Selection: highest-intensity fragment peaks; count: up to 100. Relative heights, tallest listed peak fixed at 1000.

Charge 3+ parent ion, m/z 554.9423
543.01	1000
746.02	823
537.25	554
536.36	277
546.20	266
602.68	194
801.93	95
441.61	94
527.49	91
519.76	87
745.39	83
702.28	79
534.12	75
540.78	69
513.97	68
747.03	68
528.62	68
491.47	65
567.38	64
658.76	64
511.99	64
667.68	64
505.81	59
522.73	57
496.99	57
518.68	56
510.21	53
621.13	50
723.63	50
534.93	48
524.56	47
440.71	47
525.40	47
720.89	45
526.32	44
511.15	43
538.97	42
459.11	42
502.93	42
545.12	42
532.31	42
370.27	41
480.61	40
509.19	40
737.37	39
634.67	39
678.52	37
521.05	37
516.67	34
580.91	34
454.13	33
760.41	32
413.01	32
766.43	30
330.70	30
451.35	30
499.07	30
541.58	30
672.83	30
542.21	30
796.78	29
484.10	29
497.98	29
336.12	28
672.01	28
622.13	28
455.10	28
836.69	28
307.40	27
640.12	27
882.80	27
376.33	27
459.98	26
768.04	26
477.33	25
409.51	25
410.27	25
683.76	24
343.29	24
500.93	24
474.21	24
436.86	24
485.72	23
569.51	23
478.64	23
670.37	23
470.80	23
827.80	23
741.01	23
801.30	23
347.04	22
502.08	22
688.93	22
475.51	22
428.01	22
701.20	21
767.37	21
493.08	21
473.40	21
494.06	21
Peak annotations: 546.20 -> y4 | 746.02 -> y14(2+) | 602.68 -> y11(2+) or b13(2+)
Top hit: ATSSLAELAGESSFHR
Estimated probability: 0.99
Modified residues: none; Chemical formula: C70H111N21O26; Monoisotopic mass: 1661.8009 Da; Share of listed intensity explained: 19%; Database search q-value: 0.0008; Neutral mass: 1661.805 Da

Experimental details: Digestion of the proteins employed trypsin. MS used: LTQ Orbitrap Elite. Fragments were measured at unit resolution, so match them within 0.5 m/z.